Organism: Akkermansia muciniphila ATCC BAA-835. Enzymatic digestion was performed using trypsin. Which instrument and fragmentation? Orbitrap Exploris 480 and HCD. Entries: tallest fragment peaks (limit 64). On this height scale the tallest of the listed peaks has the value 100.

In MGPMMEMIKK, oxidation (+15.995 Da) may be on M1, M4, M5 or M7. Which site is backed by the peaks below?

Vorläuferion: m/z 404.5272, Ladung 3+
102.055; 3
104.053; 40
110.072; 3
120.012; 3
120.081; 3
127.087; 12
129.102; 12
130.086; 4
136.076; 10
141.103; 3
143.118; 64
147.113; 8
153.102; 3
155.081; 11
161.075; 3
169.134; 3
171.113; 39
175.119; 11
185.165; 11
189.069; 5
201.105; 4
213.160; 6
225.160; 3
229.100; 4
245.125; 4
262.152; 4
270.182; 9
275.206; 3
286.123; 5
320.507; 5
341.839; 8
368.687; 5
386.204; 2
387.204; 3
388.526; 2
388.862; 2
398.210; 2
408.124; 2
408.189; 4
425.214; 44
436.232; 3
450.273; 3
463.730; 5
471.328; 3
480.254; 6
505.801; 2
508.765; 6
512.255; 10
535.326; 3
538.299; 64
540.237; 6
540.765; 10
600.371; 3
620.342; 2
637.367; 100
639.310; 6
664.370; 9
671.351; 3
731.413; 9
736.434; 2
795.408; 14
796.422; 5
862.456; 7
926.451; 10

Fits M7, not M5: y4 at 535.326 and y5 at 664.370. Take y4 at 535.326, y5 at 664.370 and y6 at 795.408: this evidence fits M7 and not M4. When tested against y9++ at 540.765, y6 at 795.408 and y7 at 926.451, the placement at M7 holds and the placement at M1 does not. With the modification at M7, the peptide reads MGPMMEM(+15.99)IKK.

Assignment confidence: 99%
Fragment ions: 102.055 (immonium E); 104.053 (immonium M); 129.102 (y1-H2O); 130.086 (y1-NH3); 147.113 (y1); 161.075 (a2); 189.069 (b2); 275.206 (y2); 286.123 (b3); 341.839 (y8+++); 398.210 (y6++); 463.730 (y7++); 471.328 (y4-CH4SO); 480.254 (y8-CH4SO++); 508.765 (y9-CH4SO++); 512.255 (y8++); 535.326 (y4); 540.765 (y9++); 600.371 (y5-CH4SO); 664.370 (y5); 731.413 (y6-CH4SO); 795.408 (y6); 862.456 (y7-CH4SO); 926.451 (y7)
Looks chimeric with: AVVLYSR, charge 2, m/z 404.24; its peaks: 171.113 (b2); 175.119 (y1); 262.152 (y2); 270.182 (b3); 425.214 (y3); 538.299 (y4); 637.367 (y5); 736.434 (y6)